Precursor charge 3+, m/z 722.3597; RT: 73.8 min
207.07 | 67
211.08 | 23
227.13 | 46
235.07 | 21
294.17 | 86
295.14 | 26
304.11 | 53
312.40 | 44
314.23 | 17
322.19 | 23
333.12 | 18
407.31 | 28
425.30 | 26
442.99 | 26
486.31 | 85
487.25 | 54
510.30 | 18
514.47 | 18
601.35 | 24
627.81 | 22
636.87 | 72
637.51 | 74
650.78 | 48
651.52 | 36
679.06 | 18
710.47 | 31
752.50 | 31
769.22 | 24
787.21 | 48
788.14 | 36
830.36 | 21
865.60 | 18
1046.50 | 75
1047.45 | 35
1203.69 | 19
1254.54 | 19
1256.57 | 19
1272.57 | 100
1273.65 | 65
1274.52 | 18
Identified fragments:
| m/z | ion |
|---|---|
| 1272.57 | y11 |
| 294.17 | a3 |
| 486.31 | y4 |
| 1046.50 | y9 |
| 636.87 | y11(2+) |
| 207.07 | a2 |
| 1273.65 | y11 M+1 |
| 304.11 | b3-H2O |
| 1047.45 | y9 M+1 |
| 601.35 | y5 |
| 322.19 | b3 |
| 627.81 | y11-H2O(2+) |
| 235.07 | b2 |
| 830.36 | y7 |
| 1254.54 | y11-H2O |
Matches: {"SFSFPLTIPETDTQDPIEK": 0.90}
Elemental formula: C98H149N21O34
Cleavages seen: 7 of 18
Order taken from the database: S1-F2, F4-I8, P9-E10, T11-D12, T13-Q14, P16-K19

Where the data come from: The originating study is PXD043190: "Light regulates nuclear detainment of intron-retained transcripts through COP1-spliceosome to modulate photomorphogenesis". The sample is from Arabidopsis thaliana. Sample conditions: genotype: DCS5 overexpression (YFP tag); treatment: immunoprecipitation bait DCS5 (YFP tag). The sample was digested using trypsin. MS/MS on Orbitrap Fusion, fragmentation by HCD. Fragment m/z values are accurate only to about 0.5.